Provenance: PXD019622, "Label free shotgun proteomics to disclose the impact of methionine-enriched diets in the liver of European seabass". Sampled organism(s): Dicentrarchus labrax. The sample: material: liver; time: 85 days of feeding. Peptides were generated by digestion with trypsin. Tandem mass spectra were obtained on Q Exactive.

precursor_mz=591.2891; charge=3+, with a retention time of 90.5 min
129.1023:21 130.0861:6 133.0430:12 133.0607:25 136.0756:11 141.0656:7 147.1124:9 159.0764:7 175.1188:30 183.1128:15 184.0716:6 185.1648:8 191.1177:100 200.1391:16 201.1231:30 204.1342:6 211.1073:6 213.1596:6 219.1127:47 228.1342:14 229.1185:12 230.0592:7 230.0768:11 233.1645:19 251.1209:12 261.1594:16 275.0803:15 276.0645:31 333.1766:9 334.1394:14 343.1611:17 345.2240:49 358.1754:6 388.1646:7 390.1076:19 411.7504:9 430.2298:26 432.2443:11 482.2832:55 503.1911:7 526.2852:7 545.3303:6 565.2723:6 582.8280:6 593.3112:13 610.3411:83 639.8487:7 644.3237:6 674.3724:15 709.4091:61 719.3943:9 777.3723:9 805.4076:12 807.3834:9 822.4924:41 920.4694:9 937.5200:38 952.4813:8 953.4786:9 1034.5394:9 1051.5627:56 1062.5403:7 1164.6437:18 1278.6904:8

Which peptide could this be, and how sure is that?
1. FADC(cam)NLNDLVQHGLR - 99%

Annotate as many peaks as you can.
133.0430: imm. C(cam) | 175.1188: y1 | 185.1648: int(LV-CO) | 191.1177: a2 | 200.1391: int(NL-CO) | 201.1231: int(DL-CO) | 213.1596: int(LV) | 219.1127: b2 | 228.1342: int(NL) | 229.1185: int(DL) | 230.0768: int(ND) | 275.0803: int(C(cam)N) | 276.0645: int(DC(cam)) | 334.1394: b3 | 343.1611: int(LND) | 345.2240: y3 | 388.1646: int(C(cam)NL) | 390.1076: int(DC(cam)N) | 411.7504: y7++ | 482.2832: y4 | 503.1911: int(DC(cam)NL) | 526.2852: y9++ | 582.8280: y10++ | 593.3112: y5-NH3 | 610.3411: y5 | 639.8487: y11++ | 709.4091: y6 | 777.3723: y13++ | 822.4924: y7 | 937.5200: y8 | 1034.5394: y9-NH3 | 1051.5627: y9 | 1164.6437: y10 | 1278.6904: y11

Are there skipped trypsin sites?
None were missed.

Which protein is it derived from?
Proteasome subunit alpha type (psma1, A0A8C4F3R5), residues 183 to 197.

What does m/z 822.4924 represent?
The peak at m/z 822.4924 is the ion y7, which here means the last 7 residues (LVQHGLR), charge 1+.